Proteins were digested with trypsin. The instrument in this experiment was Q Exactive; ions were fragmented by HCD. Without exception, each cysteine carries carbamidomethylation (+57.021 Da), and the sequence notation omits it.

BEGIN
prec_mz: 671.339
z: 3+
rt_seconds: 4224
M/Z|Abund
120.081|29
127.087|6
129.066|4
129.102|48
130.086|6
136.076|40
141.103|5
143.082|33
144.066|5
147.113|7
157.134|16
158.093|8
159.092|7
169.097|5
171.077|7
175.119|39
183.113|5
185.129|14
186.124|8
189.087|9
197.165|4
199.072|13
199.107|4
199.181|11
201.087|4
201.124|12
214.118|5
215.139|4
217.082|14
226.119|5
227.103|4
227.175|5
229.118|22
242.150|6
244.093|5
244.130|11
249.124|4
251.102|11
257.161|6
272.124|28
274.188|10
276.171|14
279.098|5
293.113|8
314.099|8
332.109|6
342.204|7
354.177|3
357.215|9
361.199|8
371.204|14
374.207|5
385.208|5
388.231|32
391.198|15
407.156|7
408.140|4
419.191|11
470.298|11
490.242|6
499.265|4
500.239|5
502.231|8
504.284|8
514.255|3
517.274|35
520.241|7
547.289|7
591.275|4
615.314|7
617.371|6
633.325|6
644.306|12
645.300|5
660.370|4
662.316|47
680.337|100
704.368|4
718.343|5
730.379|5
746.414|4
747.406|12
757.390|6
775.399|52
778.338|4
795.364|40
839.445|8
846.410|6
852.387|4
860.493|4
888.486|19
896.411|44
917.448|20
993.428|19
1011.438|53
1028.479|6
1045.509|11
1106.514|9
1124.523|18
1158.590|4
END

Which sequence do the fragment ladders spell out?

The precursor has m/z 671.339 and charge 3+, which gives a neutral mass of 2010.995 Da.

The y series is read from the C-terminus and starts from water plus a proton (19.018):
y1 175.119: +156.101 = R
y2 274.188: +99.069 = V
y3 388.231: +114.043 = N
y4 517.274: +129.043 = E
y5 680.337: +163.063 = Y
y6 795.364: +115.027 = D
y7 896.411: +101.047 = T
y8 1011.438: +115.027 = D
y9 1124.523: +113.085 = L/I
From the final y ion to the full peptide (MH+): 887.48 = an open gap

From the N-terminus, the b series, with one proton (1.007) as its origin:
b2 143.082: +142.075 = perhaps A + A
b3 272.124: +129.042 = E
b4 419.191: +147.067 = F
b5 547.289: +128.098 = K
b6 662.316: +115.027 = D
b7 775.399: +113.083 = L/I
b8 888.486: +113.087 = L/I

What the steps support is (142.075 Da)EFKDLLLDTDYENVR; they leave the rest open. Read L as L or I.

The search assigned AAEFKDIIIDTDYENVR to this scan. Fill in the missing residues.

142.075 = AA (calculated 142.074)
Total: 2010.990 Da calculated, 2010.995 Da from the precursor.

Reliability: almost certain, 99%
Annotated peaks: 120.081 = F immonium; 136.076 = Y immonium; 143.082 = b2; 158.093 = y1-NH3; 175.119 = y1; 186.124 = internal NV-CO; 189.087 = internal DT-CO; 199.072 = internal DT-H2O; 199.181 = internal II-CO; 201.087 = internal AE; 201.124 = internal DI-CO; 214.118 = internal NV; 217.082 = internal DT; 227.175 = internal II; 229.118 = internal DI; 244.093 = internal EN; 244.130 = a3; 251.102 = internal DY-CO; 257.161 = y2-NH3; 272.124 = b3; 274.188 = y2; 276.171 = internal FK; 279.098 = internal DY; 293.113 = internal YE; 314.099 = internal DTD-H2O; 332.109 = internal DTD; 342.204 = internal DII; 357.215 = internal KDI; 371.204 = y3-NH3; 388.231 = y3; 391.198 = a4; 407.156 = internal YEN; 408.140 = internal DYE; 419.191 = b4; 470.298 = internal KDII; 499.265 = y4-H2O; 504.284 = internal FKDI; 517.274 = y4; 520.241 = internal EFKD; 547.289 = b5; 644.306 = b6-H2O; 662.316 = b6; 680.337 = y5; 747.406 = a7; 757.390 = b7-H2O; 775.399 = b7; 778.338 = y6-NH3; 795.364 = y6; 860.493 = a8; 888.486 = b8; 896.411 = y7; 993.428 = y8-H2O; 1011.438 = y8; 1106.514 = y9-H2O; 1124.523 = y9